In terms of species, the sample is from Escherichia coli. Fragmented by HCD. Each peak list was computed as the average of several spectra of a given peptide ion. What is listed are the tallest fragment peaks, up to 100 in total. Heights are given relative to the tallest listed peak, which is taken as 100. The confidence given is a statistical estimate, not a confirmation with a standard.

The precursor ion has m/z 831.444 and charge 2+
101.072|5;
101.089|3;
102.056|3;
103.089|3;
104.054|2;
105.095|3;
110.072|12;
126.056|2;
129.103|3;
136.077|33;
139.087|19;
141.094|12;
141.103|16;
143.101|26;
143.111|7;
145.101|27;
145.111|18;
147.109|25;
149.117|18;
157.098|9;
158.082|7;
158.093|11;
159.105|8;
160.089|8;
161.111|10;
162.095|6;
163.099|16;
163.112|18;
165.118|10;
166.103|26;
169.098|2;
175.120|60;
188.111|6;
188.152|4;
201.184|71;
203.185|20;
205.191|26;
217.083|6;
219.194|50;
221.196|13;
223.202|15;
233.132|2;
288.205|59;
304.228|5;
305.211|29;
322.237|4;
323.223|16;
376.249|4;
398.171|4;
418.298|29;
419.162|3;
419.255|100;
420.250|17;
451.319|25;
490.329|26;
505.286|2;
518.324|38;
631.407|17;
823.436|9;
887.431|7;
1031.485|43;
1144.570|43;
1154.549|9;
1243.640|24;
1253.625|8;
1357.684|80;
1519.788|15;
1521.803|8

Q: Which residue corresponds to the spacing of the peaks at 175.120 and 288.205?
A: Gap 113.085: leucine or isoleucine (L/I), residue mass 113.084.

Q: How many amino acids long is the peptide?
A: 12 residues.

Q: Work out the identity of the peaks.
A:
175.120 y1 +R
288.205 y2 +I
887.431 y7
1031.485 y9 +GS
1144.570 y10 +L
1243.640 y11 +V
419.255 b1 +[iTRAQ8plex]-N
518.324 b2 +V
631.407 b3 +L
158.093 y1-NH3
490.329 a2
217.083 internal SE
102.056 immonium E
136.077 immonium Y
305.211 intact tag

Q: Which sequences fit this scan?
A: [iTRAQ8plex]-NVLGSYGYSEIR
Probability: 99%

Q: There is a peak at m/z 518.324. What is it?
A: Peak at m/z 518.324, assigned b2: the first 2 residues (NV), charge 1+.

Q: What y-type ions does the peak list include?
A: y1, y2, y7, y9, y10 and y11.